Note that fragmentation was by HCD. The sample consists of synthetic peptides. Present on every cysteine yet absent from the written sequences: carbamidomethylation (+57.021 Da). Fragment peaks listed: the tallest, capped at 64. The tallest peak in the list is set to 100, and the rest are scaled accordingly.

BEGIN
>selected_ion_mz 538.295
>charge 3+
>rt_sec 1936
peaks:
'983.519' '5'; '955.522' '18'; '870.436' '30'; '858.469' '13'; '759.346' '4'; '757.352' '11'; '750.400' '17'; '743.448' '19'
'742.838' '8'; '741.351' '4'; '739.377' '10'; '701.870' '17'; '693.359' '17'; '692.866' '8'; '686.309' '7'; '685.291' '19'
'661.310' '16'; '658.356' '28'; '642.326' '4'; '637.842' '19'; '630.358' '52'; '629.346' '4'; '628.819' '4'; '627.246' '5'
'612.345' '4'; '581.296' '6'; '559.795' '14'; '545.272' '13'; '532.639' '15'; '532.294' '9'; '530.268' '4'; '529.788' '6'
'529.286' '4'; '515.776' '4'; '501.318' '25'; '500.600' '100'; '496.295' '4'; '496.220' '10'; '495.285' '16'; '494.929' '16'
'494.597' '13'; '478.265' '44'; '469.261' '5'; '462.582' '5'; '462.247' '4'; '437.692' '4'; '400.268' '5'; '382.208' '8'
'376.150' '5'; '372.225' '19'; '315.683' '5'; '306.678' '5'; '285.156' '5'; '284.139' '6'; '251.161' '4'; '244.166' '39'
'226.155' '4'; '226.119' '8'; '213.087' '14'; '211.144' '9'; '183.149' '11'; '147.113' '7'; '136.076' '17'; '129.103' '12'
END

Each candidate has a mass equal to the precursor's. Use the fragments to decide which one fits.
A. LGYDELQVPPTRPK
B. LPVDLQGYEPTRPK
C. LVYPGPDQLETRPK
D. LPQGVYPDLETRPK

Answer: D
Matches (b and y ions) = 6 for A, 8 for B, 12 for C and 20 for D.

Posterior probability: 99%
Annotated peaks:
- y1, 147.113
- y2, 244.166
- y3, 400.268
- y4, 501.318
- y4++, 251.161
- y5, 630.358
- y5++, 315.683
- y6, 743.448
- y6++, 372.225
- y7, 858.469
- y8, 955.522
- y8++, 478.265
- y9++, 559.795
- y11++, 637.842
- y12++, 701.870
- y13++, 750.400
- y13+++, 500.600
- b2, 211.144
- b6, 658.356
- b8, 870.436
- b9, 983.519
- y1-H2O, 129.103
- y2-H2O, 226.155
- y5-H2O, 612.345
- y5-H2O++, 306.678
- y8-H2O++, 469.261
- y12-H2O++, 692.866
- y12-NH3++, 693.359
- a2, 183.149
- prec-H2O+++, 532.294
- internal PD, 213.087
- internal PQ, 226.119
- internal QGV, 285.156
- internal YPD, 376.150
- internal PQGV, 382.208
- internal PQGVY, 545.272
- internal PQGVYP, 642.326
- Imm-Y, 136.076